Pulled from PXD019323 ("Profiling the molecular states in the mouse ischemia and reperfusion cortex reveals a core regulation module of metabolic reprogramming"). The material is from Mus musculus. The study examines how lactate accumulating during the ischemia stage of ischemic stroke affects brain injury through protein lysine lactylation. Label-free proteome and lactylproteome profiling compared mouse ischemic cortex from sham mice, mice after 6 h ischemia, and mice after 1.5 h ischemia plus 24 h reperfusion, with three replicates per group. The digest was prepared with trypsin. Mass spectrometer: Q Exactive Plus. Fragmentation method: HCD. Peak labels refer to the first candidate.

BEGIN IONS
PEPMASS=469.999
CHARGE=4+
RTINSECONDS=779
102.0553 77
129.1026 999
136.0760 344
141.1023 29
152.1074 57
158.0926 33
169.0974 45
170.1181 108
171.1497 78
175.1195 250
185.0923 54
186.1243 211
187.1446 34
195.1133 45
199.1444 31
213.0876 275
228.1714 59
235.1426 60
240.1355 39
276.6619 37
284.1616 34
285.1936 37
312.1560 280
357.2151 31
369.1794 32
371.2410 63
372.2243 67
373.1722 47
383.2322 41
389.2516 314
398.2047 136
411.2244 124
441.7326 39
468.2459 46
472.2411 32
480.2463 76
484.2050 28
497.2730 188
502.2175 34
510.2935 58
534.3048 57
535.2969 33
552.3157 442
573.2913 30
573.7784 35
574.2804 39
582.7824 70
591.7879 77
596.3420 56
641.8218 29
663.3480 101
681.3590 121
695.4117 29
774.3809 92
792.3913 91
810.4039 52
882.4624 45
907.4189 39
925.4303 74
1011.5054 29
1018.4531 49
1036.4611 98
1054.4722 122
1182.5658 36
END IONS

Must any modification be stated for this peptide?
Reportable modification: yes; hydroxyisobutyrylation on K14.

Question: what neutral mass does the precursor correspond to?
With 1.00728 as the proton mass, (m/z − 1.00728) × 4 = 1875.967 Da.

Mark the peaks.
* 175.12 = y_1 +R
* 389.25 = y_2 +K(hib)
* 552.32 = y_3 +Y
* 276.66 = y_3 2+
* 681.36 = y_4 +E
* 810.40 = y_5 +E
* 925.43 = y_6 +D
* 1054.47 = y_7 +E
* 1182.57 = y_8 +K
* 591.79 = y_8 2+
* 186.12 = b_2 +GK
* 398.20 = b_4 +PD
* 497.27 = b_5 +V
* 596.34 = b_6 +V
* 695.41 = b_7 +V
* 158.09 = y_1-NH3
* 371.24 = y_2-H2O
* 372.22 = y_2-NH3
* 534.30 = y_3-H2O
* 663.35 = y_4-H2O
* 792.39 = y_5-H2O
* 907.42 = y_6-H2O
* 1036.46 = y_7-H2O
* 582.78 = y_8-H2O 2+
* 169.10 = b_2-NH3
* 480.25 = b_5-NH3
* 240.14 = b_5-H2O 2+
* 171.15 = internal VV-CO
* 185.09 = internal PD-CO
* 199.14 = internal VV
* 213.09 = internal PD
* 228.17 = internal VK
* 312.16 = internal PDV
* 357.22 = internal VKE
* 373.17 = internal KED
* 411.22 = internal PDVV
* 472.24 = internal VKED
* 502.22 = internal KEDE
* 510.29 = internal PDVVV
* 102.06 = imm(E)
* 136.08 = imm(Y)

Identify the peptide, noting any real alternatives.
GKPDVVVKEDEEYK(hib)R - 90%

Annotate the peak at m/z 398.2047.
The peak at m/z 398.2047 comes from b_4, that is, the first 4 residues (GKPD), charge 1+.

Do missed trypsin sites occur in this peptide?
1 skipped, after K8.

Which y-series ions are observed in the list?
y1, y2, y3, y4, y5, y6, y7 and y8.

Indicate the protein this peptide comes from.
Acetyl-CoA acetyltransferase, mitochondrial (Acat1, Q8QZT1), residues 241 to 255.